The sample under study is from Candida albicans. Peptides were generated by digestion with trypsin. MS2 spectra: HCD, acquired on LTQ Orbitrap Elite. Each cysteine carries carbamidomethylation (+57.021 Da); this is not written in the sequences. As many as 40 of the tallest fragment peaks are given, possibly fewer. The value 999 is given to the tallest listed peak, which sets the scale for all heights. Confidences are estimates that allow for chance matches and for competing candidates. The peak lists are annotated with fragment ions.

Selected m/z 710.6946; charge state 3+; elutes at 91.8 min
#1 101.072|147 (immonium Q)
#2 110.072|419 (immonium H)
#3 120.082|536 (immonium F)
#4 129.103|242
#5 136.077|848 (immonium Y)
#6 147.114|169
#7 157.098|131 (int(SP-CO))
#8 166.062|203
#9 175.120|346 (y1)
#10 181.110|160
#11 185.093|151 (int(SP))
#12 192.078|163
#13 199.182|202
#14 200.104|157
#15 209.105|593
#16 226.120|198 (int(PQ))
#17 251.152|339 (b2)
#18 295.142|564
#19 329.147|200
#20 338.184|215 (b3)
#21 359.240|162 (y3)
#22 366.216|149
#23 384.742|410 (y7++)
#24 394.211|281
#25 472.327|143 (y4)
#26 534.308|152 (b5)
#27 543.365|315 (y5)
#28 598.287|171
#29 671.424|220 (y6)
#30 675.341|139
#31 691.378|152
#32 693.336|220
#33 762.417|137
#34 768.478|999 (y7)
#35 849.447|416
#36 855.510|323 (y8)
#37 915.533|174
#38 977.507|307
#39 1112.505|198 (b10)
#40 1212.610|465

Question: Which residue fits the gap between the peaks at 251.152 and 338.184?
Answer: Gap: 87.032 | Match: serine (S) | Residue mass: 87.032

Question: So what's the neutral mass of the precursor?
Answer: 2129.062 Da; that is (m/z − 1.00728) times 3.

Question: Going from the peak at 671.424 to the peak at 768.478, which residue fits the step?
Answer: The residue mass of proline (P) is 97.053, which matches the gap of 97.054.

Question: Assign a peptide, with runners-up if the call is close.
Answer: IHSPVFSNDDYSPQAIAIR (confidence 99%)
Further peaks fit a co-eluting peptide: AGAELQSATSAAVSR [z=2] - 200.104: b3; 329.147: b4; 691.378: y7; 762.417: y8; 849.447: y9; 977.507: y10